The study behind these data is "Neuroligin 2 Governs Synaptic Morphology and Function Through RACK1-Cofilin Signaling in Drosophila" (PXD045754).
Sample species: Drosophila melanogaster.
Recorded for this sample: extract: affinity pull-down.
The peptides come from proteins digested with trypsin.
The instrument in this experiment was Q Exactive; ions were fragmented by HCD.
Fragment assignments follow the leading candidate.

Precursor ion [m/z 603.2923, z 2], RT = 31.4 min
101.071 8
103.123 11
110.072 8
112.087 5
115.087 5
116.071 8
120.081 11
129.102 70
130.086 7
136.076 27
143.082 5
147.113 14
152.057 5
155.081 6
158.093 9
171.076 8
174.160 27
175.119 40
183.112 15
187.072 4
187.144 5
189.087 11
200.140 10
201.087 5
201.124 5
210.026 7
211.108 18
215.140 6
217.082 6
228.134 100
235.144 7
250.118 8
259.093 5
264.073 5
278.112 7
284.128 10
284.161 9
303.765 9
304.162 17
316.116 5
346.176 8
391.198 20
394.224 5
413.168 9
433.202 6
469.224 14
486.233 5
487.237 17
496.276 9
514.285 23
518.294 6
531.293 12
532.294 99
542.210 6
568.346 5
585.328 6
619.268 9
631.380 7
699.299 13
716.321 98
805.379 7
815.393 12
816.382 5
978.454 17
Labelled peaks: 175.119 y(1) +R, 304.162 y(2) +E, 433.202 y(3) +E, 619.268 y(5) +GE, 716.321 y(6) +P, 815.393 y(7) +V, 978.454 y(8) +Y, 228.134 b(2) +IN, 391.198 b(3) +Y, 158.093 y(1)-NH3, 699.299 y(6)-NH3, 211.108 b(2)-NH3, 200.140 a(2), 155.081 internal-PG, 187.072 internal-GE, 250.118 internal-NY-CO, 259.093 internal-EE, 278.112 internal-NY, 316.116 internal-GEE, 413.168 internal-PGEE, 542.210 internal-PGEEE, 112.087 imm R-NH3, 136.076 imm Y
Candidates: {"INYVPGEEER": "firm"}
Modified residues: none; Chemical formula: C52H80N14O19; Calculated mass: 1204.5724 Da; Error: -2.0 ppm; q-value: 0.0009; Precursor neutral mass: 1204.570 Da; Stretches of unproven order: I1-N2, G6-E7